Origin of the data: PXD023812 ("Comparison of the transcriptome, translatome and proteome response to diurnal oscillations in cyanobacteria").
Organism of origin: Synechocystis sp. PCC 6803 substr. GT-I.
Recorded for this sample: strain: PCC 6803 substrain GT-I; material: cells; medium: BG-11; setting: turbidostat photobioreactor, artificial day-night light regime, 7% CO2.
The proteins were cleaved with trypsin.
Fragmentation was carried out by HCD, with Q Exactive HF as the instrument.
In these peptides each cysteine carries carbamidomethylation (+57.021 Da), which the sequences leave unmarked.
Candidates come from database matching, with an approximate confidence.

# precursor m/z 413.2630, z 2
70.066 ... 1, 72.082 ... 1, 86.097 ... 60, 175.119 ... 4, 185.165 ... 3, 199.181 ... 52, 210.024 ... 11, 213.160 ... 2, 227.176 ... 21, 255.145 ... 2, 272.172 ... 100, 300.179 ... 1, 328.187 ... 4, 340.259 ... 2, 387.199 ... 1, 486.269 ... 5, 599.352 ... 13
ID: LIIVDPR
Posterior probability: 0.99
Elemental formula: C38H68N10O10; Error: -0.7 ppm; Intensity explained: 96%; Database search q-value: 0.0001; Taxon: Synechocystis sp.; Order not fixed by the main ion series: none
Assigned peaks: 272.17 (y2), 86.10 (imm. L/I), 199.18 (a2), 227.18 (b2), 599.35 (y5), 486.27 (y4), 175.12 (y1), 328.19 (int(IVD)), 185.17 (int(IV-CO)), 213.16 (int(IV)), 340.26 (b3), 255.15 (y2-NH3), 387.20 (y3), 70.07 (imm. P), 300.18 (y5++), 72.08 (imm. V)